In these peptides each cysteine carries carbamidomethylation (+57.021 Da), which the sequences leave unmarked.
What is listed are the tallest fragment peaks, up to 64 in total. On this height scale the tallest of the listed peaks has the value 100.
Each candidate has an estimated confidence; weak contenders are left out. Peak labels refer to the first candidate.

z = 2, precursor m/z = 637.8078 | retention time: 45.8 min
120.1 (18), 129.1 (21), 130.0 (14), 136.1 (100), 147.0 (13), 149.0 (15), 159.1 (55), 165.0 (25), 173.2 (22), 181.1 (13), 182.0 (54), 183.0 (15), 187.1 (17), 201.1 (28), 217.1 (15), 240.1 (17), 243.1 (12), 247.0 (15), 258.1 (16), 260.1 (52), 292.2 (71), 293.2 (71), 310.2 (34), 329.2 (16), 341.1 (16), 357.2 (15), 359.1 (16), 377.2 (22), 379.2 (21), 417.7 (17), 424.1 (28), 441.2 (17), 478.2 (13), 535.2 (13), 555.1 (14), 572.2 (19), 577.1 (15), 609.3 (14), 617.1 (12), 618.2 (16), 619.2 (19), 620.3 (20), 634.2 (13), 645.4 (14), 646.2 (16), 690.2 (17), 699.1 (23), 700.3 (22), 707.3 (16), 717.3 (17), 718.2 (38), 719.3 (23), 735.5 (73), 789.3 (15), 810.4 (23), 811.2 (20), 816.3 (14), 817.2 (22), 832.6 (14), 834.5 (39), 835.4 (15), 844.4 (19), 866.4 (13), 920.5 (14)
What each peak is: 182.0: y1+, 310.2: y2+, 441.2: y3+, 817.2: y6+, 201.1: b2+, 258.1: b3+, 357.2: b4+, 572.2: b6+, 735.5: b7+, 834.5: b8+, 292.2: y2-H2O+, 424.1: y3-NH3+, 240.1: b3-H2O+, 717.3: b7-H2O+, 816.3: b8-H2O+, 173.2: a2+, 329.2: a4+, 136.1: imm Y, 835.4: b8+ iso1
Sequence: VTGVTNYVMQY 99%
Calculated mass: 1273.6013 Da
Precursor error: -0.2 ppm
Matched intensity: 41%
Bonds covered: 9 of 10
Observed mass: 1273.601 Da
Specificity: one end was not made by the enzyme
Stretches of unproven order: V1-T2

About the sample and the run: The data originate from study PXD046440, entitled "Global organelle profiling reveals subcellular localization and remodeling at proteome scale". Species in the dataset: Homo sapiens and Human coronavirus OC43. Sample conditions: strain: HEK293; material: cells. The peptides result from digestion with trypsin. Instrument = Orbitrap Fusion Lumos; fragmentation = HCD. Fragment masses are of low resolution, good to about 0.5 m/z.